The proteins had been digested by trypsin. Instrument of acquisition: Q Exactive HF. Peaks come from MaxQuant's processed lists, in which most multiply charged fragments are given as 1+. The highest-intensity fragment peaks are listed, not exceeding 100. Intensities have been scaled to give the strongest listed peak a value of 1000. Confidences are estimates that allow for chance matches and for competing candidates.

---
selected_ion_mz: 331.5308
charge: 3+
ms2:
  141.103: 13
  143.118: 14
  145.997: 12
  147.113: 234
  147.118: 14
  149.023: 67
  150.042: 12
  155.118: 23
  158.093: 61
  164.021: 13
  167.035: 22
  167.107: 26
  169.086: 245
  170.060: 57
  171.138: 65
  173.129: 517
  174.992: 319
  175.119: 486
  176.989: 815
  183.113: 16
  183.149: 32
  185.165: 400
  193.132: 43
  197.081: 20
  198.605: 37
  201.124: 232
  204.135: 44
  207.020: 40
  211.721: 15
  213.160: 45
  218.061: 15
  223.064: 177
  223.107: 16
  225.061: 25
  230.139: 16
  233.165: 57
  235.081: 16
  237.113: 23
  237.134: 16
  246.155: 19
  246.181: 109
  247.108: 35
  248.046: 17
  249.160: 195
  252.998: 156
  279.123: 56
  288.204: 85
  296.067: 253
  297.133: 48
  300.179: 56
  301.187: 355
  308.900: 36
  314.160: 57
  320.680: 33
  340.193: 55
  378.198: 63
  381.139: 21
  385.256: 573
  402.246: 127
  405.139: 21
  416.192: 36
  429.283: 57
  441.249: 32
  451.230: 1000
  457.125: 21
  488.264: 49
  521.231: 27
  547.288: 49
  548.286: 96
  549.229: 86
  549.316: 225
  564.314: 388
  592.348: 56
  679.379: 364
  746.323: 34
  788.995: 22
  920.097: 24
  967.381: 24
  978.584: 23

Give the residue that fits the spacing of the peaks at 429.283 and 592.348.
They sit 163.065 apart, and that matches tyrosine (Y) (residue mass 163.063).

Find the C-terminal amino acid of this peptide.
K, lysine.

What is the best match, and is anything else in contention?
LSLSYKPGK
How sure: almost certain, 99%

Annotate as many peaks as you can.
a2: 173.129
y6: 679.379
y3: 301.187
y1: 147.113
b2: 201.124
y4: 429.283
y5: 592.348
y6 2+: 340.193
y2: 204.135
b2-H2O: 183.113

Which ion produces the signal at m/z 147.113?
m/z 147.113 is y1: the last residue (K), charge 1+.